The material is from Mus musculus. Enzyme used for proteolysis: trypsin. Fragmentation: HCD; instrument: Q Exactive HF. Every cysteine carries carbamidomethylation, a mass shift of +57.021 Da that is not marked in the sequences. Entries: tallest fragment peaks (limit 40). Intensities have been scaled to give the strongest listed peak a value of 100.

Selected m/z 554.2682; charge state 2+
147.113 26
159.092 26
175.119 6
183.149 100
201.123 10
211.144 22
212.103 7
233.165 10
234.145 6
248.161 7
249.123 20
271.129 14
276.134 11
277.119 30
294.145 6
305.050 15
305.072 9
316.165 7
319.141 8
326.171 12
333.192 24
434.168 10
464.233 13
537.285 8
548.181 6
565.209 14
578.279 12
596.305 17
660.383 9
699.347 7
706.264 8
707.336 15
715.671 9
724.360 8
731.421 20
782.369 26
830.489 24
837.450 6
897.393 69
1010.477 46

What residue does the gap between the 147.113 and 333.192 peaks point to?
Observed difference: 186.079. Matching residue: tryptophan (W). Residue mass: 186.079.

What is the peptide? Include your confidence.
PLDGFNMWK
ID confidence: 0.99

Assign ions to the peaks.
183.149: a2, 897.393: y7, 1010.477: y8, 159.092: Imm-W, 782.369: y6, 147.113: y1, 333.192: y2, 211.144: b2, 464.233: y3, 578.279: y4, 326.171: b3, 434.168: DGFN internal, 319.141: GFN internal, 316.165: y2-NH3